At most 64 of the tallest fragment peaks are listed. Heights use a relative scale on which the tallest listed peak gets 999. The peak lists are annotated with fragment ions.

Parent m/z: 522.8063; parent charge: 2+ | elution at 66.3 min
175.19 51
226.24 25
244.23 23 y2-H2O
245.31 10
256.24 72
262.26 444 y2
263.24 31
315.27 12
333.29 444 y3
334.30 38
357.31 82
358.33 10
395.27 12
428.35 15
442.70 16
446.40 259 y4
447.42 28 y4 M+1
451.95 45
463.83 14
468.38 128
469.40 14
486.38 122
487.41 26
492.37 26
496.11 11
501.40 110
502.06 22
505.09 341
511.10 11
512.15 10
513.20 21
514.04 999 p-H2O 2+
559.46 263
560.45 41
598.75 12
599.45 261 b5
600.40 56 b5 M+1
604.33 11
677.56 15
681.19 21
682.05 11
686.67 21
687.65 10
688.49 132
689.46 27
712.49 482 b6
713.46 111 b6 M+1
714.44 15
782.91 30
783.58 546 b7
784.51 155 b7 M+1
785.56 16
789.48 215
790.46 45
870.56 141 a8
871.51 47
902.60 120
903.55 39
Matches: {"LLESRLADK": "long shot, 30%", "SRAITQGRR": "long shot, 10%"}
Different peptides fit this precursor.
Measured neutral mass: 1043.598 Da

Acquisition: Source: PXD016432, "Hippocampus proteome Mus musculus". Sample source (organism): Mus musculus. Enzymatic digestion was performed using trypsin. Spectra were recorded on Orbitrap Fusion ETD using CID fragmentation. Fragment masses are of low resolution, good to about 0.5 m/z.